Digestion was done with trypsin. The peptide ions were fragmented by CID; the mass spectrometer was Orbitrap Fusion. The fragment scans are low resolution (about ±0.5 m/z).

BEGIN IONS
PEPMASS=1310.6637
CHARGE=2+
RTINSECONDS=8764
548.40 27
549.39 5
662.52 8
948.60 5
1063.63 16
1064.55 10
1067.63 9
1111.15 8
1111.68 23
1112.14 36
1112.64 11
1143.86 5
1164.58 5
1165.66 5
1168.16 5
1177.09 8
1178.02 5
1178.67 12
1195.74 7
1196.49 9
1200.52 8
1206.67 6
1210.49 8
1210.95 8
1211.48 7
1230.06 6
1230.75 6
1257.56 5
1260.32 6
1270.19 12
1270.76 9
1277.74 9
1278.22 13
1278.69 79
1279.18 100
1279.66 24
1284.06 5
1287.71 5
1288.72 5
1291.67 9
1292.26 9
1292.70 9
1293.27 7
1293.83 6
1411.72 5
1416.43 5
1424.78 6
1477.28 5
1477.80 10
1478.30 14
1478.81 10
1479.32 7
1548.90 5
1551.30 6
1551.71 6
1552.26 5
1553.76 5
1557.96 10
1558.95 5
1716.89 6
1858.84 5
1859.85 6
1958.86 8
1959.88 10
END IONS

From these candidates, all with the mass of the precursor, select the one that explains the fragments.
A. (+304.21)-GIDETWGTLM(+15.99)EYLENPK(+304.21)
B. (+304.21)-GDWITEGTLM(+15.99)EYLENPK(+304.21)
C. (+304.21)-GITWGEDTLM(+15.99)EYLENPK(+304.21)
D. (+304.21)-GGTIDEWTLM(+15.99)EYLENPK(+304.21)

Answer: C, (+304.21)-GITWGEDTLM(+15.99)EYLENPK(+304.21).

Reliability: 0.99
Peak assignments: 548.40 = y2 or a3, 662.52 = y3, 948.60 = b6, 1063.63 = b7, 1064.55 = b7+i, 1067.63 = y6, 1164.58 = b8, 1178.67 = y7-H2O, 1277.74 = b9, 1424.78 = b10, 1553.76 = b11, 1557.96 = y10, 1558.95 = y10+i, 1716.89 = b12, 1858.84 = y13, 1859.85 = y13+i, 1958.86 = b14, 1959.88 = b14+i